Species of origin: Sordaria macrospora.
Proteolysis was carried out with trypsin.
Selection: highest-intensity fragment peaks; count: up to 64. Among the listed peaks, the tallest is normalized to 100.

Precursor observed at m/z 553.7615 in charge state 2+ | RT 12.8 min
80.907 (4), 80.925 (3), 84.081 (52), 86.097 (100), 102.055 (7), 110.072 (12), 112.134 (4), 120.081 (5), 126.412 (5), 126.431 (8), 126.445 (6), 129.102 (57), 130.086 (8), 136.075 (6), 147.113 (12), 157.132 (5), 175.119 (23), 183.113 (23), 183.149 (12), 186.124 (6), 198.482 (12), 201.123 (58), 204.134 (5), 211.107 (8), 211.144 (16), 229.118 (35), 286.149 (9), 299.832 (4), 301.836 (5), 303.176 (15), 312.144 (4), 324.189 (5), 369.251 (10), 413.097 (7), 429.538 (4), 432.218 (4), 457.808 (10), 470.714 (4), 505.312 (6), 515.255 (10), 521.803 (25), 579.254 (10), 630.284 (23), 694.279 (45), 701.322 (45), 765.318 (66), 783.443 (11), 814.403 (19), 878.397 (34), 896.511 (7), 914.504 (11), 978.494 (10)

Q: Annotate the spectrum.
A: y1 +R at 175.119 | y2 +Q at 303.176 | y3 +E at 432.218 | y4 +M(+15.99) at 579.254 | y5 +D at 694.279 | y6 +A at 765.318 | y7 +I at 878.397 | b2 +EV at 229.118 | y2-NH3 at 286.149 | y4-CH4SO at 515.255 | y5-CH4SO at 630.284 | y6-CH4SO at 701.322 | y7-CH4SO at 814.403 | b2-H2O at 211.107 | b3-H2O at 324.189 | a1 at 102.055 | a2 at 201.123 | immonium L/I at 86.097

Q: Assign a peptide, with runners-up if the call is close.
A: EVIADM(+15.99)EQR
Chance of being right: 0.99

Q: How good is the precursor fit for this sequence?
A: The theoretical value, m/z 553.7610, yields a relative error of +1.0 ppm.